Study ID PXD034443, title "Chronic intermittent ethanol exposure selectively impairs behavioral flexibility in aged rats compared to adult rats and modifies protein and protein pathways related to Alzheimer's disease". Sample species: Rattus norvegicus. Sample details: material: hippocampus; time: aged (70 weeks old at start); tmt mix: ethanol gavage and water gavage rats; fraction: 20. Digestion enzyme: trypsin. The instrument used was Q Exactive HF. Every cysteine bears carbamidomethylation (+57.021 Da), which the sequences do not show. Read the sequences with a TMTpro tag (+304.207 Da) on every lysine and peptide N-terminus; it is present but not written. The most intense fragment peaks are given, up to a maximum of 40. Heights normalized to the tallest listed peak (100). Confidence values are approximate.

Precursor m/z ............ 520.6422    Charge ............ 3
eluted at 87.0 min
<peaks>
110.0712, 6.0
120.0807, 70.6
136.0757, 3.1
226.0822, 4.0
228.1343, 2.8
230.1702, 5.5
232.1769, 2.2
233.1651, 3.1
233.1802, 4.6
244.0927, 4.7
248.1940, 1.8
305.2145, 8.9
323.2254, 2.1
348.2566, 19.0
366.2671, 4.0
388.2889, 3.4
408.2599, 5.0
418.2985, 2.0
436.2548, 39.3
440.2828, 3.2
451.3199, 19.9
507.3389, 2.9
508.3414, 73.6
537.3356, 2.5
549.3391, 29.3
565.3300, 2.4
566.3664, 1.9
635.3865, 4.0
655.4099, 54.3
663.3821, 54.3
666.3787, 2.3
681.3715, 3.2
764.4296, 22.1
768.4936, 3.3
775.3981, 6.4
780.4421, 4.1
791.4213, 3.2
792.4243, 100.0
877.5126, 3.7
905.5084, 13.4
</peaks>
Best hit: MLNELFGK [secure]
Mods: only the fixed ones
Elemental formula: C59[13C]14H120N12[15N]4O18S
Theoretical neutral mass: 1558.9038 Da
Precursor mass error: +0.6 ppm
Backbone bonds with an ion: 7 of 7
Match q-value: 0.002
Residues whose order the peaks leave open: none
Fragment annotation:
- b4, 792.4243
- y2, 508.3414
- Imm-F, 120.0807
- y3, 655.4099
- b3, 663.3821
- b1, 436.2548
- b2, 549.3391
- a4, 764.4296
- y1, 451.3199
- b5, 905.5084
- whole tag, 305.2145
- b4-NH3, 775.3981
- a1, 408.2599
- internal NE, 244.0927
- a3, 635.3865
- internal NE-H2O, 226.0822
- a5, 877.5126
- y4, 768.4936
- internal LN, 228.1343